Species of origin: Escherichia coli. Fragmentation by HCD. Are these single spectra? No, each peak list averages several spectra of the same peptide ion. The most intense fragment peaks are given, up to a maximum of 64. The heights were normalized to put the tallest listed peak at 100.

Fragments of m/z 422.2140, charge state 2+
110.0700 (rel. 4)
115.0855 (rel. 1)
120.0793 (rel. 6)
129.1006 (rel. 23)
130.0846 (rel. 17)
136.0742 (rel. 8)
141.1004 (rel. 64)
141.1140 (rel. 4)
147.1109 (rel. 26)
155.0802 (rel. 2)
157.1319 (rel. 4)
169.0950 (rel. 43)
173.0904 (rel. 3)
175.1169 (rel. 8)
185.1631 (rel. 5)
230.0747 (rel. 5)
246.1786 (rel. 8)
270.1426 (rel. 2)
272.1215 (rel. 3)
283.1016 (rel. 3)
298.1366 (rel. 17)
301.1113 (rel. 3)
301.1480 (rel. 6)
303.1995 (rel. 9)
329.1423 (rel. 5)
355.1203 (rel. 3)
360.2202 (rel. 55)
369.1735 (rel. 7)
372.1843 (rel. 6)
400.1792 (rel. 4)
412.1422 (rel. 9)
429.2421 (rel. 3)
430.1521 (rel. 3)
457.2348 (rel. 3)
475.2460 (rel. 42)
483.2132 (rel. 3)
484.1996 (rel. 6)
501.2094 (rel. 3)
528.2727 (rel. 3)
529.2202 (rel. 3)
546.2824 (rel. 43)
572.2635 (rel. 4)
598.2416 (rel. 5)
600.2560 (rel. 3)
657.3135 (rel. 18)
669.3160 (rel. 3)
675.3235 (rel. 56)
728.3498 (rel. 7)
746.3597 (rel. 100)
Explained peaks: 746.3597: y8 | 141.1004: a2 | 675.3235: y7 | 360.2202: y4 | 546.2824: y6 | 169.0950: b2 | 475.2460: y5 | 147.1109: y1 | 129.1006: y1-H2O | 657.3135: y7-H2O | 298.1366: b3 | 130.0846: y1-NH3 | 303.1995: y3 | 246.1786: y2 | 369.1735: b4 | 728.3498: y8-H2O | 484.1996: b5 | 230.0747: internal N[Deamidated]GG | 329.1423: internal N[Deamidated]GGV | 598.2416: b7 | 301.1113: internal AN[Deamidated]GG | 272.1215: internal AEA | 270.1426: a3
What it could be:
1. PAEAN[Deamidated]GGVK [99%]
Mods: deamidation on N5
Calculated mass: 842.4134 Da
Explained intensity: 84%
From protein: KHG/KDPG aldolase (eda, P0A955)
Order not fixed by the main ion series: none